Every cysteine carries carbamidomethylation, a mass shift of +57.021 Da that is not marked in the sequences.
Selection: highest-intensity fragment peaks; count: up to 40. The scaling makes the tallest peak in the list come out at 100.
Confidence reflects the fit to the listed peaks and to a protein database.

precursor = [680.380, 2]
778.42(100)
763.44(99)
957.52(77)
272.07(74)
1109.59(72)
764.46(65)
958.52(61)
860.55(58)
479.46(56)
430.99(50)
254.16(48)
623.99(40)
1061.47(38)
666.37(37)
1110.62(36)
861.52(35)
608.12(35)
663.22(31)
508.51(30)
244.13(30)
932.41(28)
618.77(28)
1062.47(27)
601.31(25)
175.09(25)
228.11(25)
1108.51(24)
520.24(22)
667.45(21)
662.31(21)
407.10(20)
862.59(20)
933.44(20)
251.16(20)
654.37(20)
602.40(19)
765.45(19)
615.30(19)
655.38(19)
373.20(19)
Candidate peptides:
1. STTLPPPPPDLPK - 90%
Modified residues: none; Calculated mass: 1358.7446 Da; Backbone bonds with an ion: 5 of 12; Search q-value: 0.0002; Measured neutral mass: 1358.745 Da
Ion assignments: y2 244.13, b3-H2O 272.07, y7-H2O++ 373.20, y8++ 430.99, y9++ 479.46, y6 666.37, y6 isotope 667.45, y7 763.44, y8 860.55, y8 isotope 861.52, y9 957.52

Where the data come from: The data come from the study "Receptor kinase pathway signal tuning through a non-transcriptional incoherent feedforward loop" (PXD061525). Origin (species): Arabidopsis thaliana. The study asks how CLE45 peptide signalling through the receptor kinase BAM3 regulates its downstream effector MAKR5 in Arabidopsis vascular development. MAKR5-GFP was immunoprecipitated from wild-type or bam3-2 backgrounds after mock or CLE45 treatment in three experiments (roots, seedlings, VISUAL-assay cotyledons). Interactors and MAKR5 phosphorylation were analysed by LC-MS/MS. Sample conditions: treatment: CLE45 peptide; material: roots; dose: 20 nM; time: 3 h treatment; extract: anti-GFP immunoprecipitate, gel lane 15-250 kDa. Digestion: trypsin. The spectra were recorded on Orbitrap Fusion. Fragments were measured at unit resolution, so match them within 0.5 m/z.